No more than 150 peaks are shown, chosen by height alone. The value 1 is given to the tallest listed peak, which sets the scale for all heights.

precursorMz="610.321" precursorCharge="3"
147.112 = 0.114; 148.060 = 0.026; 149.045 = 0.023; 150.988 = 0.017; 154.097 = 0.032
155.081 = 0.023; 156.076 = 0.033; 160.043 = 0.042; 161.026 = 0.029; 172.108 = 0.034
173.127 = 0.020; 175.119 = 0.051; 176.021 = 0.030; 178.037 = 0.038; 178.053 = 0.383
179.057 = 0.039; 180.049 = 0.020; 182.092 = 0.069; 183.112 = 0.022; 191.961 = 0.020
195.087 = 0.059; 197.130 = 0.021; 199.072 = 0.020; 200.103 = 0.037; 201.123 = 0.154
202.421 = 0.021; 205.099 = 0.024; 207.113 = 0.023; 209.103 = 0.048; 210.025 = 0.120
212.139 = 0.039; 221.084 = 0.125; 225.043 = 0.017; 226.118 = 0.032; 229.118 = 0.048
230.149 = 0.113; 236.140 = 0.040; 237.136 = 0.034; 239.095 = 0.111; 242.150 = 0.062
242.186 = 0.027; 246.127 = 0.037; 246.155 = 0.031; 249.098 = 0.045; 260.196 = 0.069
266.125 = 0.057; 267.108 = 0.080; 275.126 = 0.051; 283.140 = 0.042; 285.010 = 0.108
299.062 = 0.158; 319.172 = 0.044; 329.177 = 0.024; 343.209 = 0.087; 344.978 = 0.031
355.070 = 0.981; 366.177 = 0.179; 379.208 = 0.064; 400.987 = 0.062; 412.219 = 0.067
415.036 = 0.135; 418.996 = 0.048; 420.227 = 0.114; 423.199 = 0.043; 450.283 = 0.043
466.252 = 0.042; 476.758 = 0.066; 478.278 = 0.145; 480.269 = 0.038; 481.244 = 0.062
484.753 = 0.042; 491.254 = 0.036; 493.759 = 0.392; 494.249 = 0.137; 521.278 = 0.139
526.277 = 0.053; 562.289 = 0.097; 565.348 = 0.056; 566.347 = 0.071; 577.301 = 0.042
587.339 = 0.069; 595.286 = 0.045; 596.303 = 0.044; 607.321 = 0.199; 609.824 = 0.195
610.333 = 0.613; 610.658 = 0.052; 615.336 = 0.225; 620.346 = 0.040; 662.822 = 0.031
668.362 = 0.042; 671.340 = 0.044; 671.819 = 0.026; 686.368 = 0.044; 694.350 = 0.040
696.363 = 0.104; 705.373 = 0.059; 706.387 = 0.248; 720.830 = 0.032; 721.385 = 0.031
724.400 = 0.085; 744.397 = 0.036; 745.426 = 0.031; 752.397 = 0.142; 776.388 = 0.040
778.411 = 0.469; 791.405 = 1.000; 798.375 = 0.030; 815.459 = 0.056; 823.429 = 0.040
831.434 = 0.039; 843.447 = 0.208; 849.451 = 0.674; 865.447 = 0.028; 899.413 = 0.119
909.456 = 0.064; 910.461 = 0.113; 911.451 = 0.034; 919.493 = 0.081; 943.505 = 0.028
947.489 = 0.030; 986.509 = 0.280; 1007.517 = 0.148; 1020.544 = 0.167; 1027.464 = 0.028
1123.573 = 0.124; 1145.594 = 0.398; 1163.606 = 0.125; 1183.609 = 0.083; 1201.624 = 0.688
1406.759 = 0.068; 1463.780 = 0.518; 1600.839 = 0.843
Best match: VEHGALVHHAGTVTC[Carbamidomethyl]LK
P(correct): 99%
Modified residues: carbamidomethylation on C15; Molecular formula: C79H129N25O23S; Theoretical neutral mass: 1827.9414 Da; Explained intensity: 38%; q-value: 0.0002; Source protein: p21-activated protein kinase-interacting protein 1 (Pak1ip1, Q9DCE5); Protein positions: 73-89; Species: Mus musculus; Order not fixed by the main ion series: none
Identified fragments:
ion	m/z
y(1)	147.112
a(2)	201.123
b(2)	229.118
GAL internal	242.150
y(2)-H2O	242.186
y(2)	260.196
HGA internal	266.125
b(3)	366.177
HGAL internal	379.208
y(3)	420.227
b(4)	423.199
y(9)-H2O^2+	484.753
y(9)^2+	493.759
y(4)	521.278
b(10)^2+	526.277
y(10)^2+	562.289
y(16)^3+	577.301
b(12)-H2O^2+	596.303
b(6)	607.321
y(5)	620.346
y(12)^2+	668.362
b(14)-H2O^2+	696.363
b(14)^2+	705.373
b(7)	706.387
y(6)	721.385
b(15)-H2O^2+	776.388
y(7)	778.411
y(8)-H2O	831.434
b(8)	843.447
y(8)	849.451
y(16)^2+	865.447
y(9)	986.509
y(10)	1123.573
y(13)	1406.759
y(14)	1463.780
y(15)	1600.839

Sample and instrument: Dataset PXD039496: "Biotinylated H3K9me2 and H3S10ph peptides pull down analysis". Organism: Mus musculus. Conditions of this sample: strain: EGFP-SSC cell line; material: spermatogonial stem cell lysate; treatment: H3K9me2 peptide bait; time: 48 h differentiation co-culture; extract: biotin-streptavidin peptide pull-down, on-bead digest. The protease used was trypsin. For these measurements the instrument was Orbitrap Fusion Lumos. Fragment peaks have been charge-reduced to 1+ wherever their charge could be determined.